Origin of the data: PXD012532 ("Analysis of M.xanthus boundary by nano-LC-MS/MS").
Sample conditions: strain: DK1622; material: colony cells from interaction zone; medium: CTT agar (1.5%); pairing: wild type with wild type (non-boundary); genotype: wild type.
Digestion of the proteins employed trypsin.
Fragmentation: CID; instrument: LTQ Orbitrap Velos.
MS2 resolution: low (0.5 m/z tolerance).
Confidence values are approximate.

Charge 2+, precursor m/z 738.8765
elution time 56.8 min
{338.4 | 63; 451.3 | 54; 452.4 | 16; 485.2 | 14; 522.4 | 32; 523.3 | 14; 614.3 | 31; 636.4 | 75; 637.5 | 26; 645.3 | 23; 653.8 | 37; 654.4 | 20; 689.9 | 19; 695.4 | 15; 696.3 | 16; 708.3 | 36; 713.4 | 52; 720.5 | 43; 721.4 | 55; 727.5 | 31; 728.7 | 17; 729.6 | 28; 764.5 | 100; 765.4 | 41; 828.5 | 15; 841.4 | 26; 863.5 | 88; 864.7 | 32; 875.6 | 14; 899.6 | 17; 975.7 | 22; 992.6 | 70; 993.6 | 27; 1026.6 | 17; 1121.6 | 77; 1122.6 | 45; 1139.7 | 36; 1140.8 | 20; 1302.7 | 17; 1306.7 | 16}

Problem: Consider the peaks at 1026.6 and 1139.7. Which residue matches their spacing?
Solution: A difference of 113.1 is observed; it matches leucine or isoleucine (L/I), residue mass 113.1.

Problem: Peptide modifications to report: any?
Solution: No.

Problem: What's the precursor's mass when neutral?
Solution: It is 1475.738 Da, since (m/z − 1.00728) × 2 gives that value.

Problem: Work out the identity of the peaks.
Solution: 451.3 (y3) | 522.4 (y4) | 636.4 (y5) | 764.5 (y6) | 863.5 (y7) | 992.6 (y8) | 1121.6 (y9) | 1306.7 (y11) | 653.8 (y11^2+) | 485.2 (b5) | 614.3 (b6) | 713.4 (b7) | 841.4 (b8) | 1026.6 (b10) | 1139.7 (b11) | 1302.7 (b12) | 695.4 (b7-18) | 696.3 (b7-17) | 452.4 (y3 isotope) | 523.3 (y4 isotope) | 637.5 (y5 isotope) | 765.4 (y6 isotope) | 864.7 (y7 isotope) | 993.6 (y8 isotope) | 1122.6 (y9 isotope) | 1140.8 (b11 isotope)

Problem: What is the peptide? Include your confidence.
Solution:
1. VAGQEEVQNAIYR, probability 0.99

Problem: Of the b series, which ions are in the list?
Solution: b5, b6, b7, b8, b10, b11 and b12.